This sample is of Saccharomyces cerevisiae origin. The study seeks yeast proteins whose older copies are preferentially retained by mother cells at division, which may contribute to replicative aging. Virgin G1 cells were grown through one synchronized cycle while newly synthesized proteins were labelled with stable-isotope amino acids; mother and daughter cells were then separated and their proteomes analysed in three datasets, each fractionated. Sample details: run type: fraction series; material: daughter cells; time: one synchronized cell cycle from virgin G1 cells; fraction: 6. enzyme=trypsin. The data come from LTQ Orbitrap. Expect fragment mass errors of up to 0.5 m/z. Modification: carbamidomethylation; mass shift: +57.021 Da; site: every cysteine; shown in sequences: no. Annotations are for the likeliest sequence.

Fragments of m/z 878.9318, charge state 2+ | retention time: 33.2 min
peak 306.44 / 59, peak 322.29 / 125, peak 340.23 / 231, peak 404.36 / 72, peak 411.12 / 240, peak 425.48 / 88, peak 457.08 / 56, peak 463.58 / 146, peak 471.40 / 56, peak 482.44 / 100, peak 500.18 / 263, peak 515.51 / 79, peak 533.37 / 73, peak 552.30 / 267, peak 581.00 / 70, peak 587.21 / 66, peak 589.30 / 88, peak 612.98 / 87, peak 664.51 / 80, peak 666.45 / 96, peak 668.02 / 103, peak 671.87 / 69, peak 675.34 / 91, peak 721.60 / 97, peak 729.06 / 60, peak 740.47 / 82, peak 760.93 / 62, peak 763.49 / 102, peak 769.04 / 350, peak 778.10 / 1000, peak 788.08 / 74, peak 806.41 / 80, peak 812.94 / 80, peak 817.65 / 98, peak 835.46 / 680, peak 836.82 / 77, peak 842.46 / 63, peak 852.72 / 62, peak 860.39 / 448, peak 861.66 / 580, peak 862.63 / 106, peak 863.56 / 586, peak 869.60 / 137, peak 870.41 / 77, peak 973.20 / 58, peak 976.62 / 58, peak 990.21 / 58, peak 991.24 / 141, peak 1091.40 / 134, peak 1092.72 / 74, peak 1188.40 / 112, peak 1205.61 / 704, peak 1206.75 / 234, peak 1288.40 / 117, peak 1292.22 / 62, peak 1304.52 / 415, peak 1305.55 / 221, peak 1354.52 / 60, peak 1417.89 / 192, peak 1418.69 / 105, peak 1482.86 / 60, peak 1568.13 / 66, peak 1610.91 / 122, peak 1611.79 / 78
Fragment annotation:
778.10,y14++
1205.61,y11+
863.56,b8-NH3+
860.39,y8-NH3+
1304.52,y12+
769.04,y14-H2O++
552.30,b5+
1206.75,y11+ iso1
340.23,b3+
1305.55,y12+ iso1
1417.89,y13+
1091.40,y10+
322.29,b3-H2O+
1610.91,b15+
763.49,y7+
666.45,b6+
612.98,b11++
1611.79,b15+ iso1
533.37,y5+
404.36,y4+
976.62,b9-H2O+
Possible identities: {"MAHIVNTINTEEGAEK": "very strong, 99%"}
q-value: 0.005 | Source protein: Nucleolar complex protein 14 (NOP14, Q99207) | Position in protein: 781-796 | Precursor neutral mass: 1755.849 Da | Order not fixed by the main ion series: M1-A2, T7-N9, T10-E11, G13-E15